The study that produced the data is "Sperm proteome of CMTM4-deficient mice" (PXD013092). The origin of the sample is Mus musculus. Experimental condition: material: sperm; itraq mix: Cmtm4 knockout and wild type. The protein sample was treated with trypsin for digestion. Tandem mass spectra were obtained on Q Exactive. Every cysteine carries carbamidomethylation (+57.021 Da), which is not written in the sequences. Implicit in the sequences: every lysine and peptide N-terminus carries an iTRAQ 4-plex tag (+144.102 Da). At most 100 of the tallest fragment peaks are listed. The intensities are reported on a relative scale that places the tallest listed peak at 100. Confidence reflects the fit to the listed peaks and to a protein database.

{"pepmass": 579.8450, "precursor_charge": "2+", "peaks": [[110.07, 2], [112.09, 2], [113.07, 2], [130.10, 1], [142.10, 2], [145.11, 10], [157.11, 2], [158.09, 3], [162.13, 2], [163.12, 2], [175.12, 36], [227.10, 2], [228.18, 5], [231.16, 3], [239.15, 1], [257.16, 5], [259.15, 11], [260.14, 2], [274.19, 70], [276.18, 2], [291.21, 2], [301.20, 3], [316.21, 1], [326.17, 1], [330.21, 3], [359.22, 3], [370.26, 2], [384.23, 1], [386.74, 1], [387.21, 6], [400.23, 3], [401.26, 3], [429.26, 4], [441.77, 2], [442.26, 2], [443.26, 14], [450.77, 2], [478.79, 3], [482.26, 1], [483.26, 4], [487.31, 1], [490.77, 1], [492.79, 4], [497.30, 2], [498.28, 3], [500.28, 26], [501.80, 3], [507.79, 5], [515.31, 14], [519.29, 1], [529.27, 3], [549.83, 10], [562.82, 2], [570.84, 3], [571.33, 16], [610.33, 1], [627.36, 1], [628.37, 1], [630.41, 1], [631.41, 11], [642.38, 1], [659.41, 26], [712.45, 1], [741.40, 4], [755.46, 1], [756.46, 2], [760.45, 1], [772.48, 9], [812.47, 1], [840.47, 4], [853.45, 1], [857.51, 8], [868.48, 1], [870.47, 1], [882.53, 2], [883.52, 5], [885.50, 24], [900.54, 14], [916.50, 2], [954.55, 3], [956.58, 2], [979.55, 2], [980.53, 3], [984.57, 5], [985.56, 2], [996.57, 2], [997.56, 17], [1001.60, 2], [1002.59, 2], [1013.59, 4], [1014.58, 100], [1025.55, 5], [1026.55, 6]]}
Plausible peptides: {"NQKPEVR": "99%"}
Theoretical neutral mass: 1157.6760 Da
Precursor mass error: -0.5 ppm
Explained intensity: 58%
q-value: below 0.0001
Organism: Mus musculus
Precursor neutral mass: 1157.675 Da
Order not shown by the fragments: none
Peak labels: 175.12 -> y1, 274.19 -> y2, 500.28 -> y4, 772.48 -> y5, 386.74 -> y5^2+, 900.54 -> y6, 450.77 -> y6^2+, 259.15 -> b1, 387.21 -> b2, 659.41 -> b3, 756.46 -> b4, 885.50 -> b5, 443.26 -> b5^2+, 984.57 -> b6, 492.79 -> b6^2+, 157.11 -> y1-H2O, 158.09 -> y1-NH3, 257.16 -> y2-NH3, 483.26 -> y4-NH3, 755.46 -> y5-NH3, 882.53 -> y6-H2O, 883.52 -> y6-NH3, 441.77 -> y6-H2O^2+, 442.26 -> y6-NH3^2+, 642.38 -> b3-NH3, 868.48 -> b5-NH3, 231.16 -> a1, 359.22 -> a2, 631.41 -> a3, 857.51 -> a5, 956.58 -> a6, 570.84 -> precursor-H2O^2+, 571.33 -> precursor-NH3^2+, 227.10 -> int. PE, 326.17 -> int. PEV, 370.26 -> int. KP, 401.26 -> int. QK, 627.36 -> int. QKPE, 112.09 -> immonium R-NH3, 145.11 -> intact tag